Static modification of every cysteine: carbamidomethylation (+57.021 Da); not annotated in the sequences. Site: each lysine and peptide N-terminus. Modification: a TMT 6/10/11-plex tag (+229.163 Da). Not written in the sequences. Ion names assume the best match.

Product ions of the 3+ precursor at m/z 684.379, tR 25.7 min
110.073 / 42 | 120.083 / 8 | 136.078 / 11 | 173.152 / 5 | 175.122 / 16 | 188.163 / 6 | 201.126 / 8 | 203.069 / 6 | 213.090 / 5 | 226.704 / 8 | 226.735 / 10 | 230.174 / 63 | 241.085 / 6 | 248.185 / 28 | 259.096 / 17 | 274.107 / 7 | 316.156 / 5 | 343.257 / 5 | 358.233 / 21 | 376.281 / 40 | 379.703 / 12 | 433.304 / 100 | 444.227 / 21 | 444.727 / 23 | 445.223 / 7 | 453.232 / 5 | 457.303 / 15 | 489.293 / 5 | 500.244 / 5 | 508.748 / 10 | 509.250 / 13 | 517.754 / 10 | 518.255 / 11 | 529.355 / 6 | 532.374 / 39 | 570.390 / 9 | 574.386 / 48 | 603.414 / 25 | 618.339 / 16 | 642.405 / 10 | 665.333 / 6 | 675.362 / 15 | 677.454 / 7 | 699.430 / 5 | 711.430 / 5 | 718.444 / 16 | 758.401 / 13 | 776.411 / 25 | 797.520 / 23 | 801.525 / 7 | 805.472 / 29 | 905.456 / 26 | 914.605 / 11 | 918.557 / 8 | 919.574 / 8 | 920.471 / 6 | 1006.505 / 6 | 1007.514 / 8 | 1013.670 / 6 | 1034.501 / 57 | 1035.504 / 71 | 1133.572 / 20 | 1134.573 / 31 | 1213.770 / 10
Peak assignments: 376.281 y1; 433.304 y2; 532.374 y3; 603.414 y4; 718.444 y5; 805.472 y6; 918.557 y7; 489.293 b3; 618.339 b4; 675.362 b5; 776.411 b6; 905.456 b7; 1034.501 b8; 1133.572 b9; 758.401 b6-H2O; 1006.505 a8; 274.107 internal-SEG; 316.156 internal-ISD; 230.174 whole tag; 919.574 y7 isotope; 1007.514 a8 isotope; 1035.504 b8 isotope
Match: ATSEGTEEVISDAVGK [0.99]
Mods: only the fixed ones
Monoisotopic mass: 2050.0836 Da
Backbone bonds with an ion: 13 of 15
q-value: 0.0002

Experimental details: Sample origin: Arabidopsis thaliana. For digestion, trypsin was used. For these measurements the instrument was Q Exactive and fragmentation was done by HCD.